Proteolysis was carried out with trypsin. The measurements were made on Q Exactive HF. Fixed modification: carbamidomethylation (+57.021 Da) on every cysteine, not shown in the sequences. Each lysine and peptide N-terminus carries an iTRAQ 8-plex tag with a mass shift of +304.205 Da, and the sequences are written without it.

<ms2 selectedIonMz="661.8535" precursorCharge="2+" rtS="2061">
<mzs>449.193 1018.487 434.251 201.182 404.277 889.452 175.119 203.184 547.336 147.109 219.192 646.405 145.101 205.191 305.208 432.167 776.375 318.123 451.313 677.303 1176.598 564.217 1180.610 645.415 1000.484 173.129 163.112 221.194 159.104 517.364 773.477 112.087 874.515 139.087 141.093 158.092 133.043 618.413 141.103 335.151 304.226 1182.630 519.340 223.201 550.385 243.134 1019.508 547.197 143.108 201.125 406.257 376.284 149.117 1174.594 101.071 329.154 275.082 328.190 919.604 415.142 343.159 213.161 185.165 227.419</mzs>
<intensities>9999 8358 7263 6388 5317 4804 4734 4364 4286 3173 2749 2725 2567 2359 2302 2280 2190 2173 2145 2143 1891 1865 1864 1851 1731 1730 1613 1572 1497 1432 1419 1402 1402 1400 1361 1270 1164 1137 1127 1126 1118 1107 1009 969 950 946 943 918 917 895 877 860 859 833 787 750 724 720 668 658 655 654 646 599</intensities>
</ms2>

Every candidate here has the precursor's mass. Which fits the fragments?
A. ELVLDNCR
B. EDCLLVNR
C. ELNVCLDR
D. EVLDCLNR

A, which is ELVLDNCR. Matches among the b and y ions: 11 for A, 3 for B, 5 for C and 5 for D.

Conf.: confident
Fragment assignments: {"112.087": "imm. R-17", "133.043": "imm. C(cam)", "158.092": "y1-17", "175.119": "y1", "318.123": "y2-17", "335.151": "y2", "343.159": "LDN internal", "406.257": "a1", "432.167": "y3-17", "434.251": "b1", "449.193": "y3", "519.340": "a2", "547.197": "y4-17", "547.336": "b2", "564.217": "y4", "618.413": "a3", "646.405": "b3", "677.303": "y5", "776.375": "y6", "874.515": "b5", "889.452": "y7"}